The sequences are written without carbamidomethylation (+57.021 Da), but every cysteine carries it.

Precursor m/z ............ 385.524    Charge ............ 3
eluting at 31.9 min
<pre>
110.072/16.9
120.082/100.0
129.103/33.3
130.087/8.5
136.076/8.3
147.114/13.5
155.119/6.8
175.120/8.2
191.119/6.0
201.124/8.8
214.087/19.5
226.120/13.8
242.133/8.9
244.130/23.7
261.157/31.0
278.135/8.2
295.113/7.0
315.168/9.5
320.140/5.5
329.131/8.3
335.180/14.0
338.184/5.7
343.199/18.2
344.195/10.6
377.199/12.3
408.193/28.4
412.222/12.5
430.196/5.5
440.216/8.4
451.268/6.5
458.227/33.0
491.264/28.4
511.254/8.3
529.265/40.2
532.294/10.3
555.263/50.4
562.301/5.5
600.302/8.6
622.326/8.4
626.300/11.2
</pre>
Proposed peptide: KDVDAAFM(+15.99)NK
Estimated probability: 0.95
Runners-up: KDVDAAYMNK, 0.05
Another sequence also explains some of the peaks.
Modifications: oxidation on M8
Molecular formula: C49H79N13O17S
Monoisotopic mass: 1153.5438 Da
Matched intensity: 73%
Bonds covered: 8 of 9
Residues whose order the peaks leave open: K1-D2
Peak assignments, taking the likeliest candidate:
<pre>
110.072/16.9 "none"
120.082/100.0 "imm(F)"
129.103/33.3 "y1-H2O"
130.087/8.5 "y1-NH3"
136.076/8.3 "none"
147.114/13.5 "y1"
155.119/6.8 "none"
175.120/8.2 "none"
191.119/6.0 "none"
201.124/8.8 "none"
214.087/19.5 "none"
226.120/13.8 "b2-H2O"
242.133/8.9 "none"
244.130/23.7 "b2"
261.157/31.0 "y2"
278.135/8.2 "y4^2"
295.113/7.0 "internal-FM(+15.99)"
315.168/9.5 "none"
320.140/5.5 "none"
329.131/8.3 "none"
335.180/14.0 "none"
338.184/5.7 "none"
343.199/18.2 "b3"
344.195/10.6 "y3-CH4SO"
377.199/12.3 "none"
408.193/28.4 "y3"
412.222/12.5 "none"
430.196/5.5 "none"
440.216/8.4 "b4-H2O"
451.268/6.5 "none"
458.227/33.0 "b4"
491.264/28.4 "y4-CH4SO"
511.254/8.3 "b5-H2O"
529.265/40.2 "b5"
532.294/10.3 "none"
555.263/50.4 "y4"
562.301/5.5 "y5-CH4SO"
600.302/8.6 "b6"
622.326/8.4 "none"
626.300/11.2 "y5"
</pre>

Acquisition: The biological source of the sample is Homo sapiens. The sample: material: saliva; clinical group: healthy. Cleavage enzyme: trypsin. Precursors were fragmented using HCD.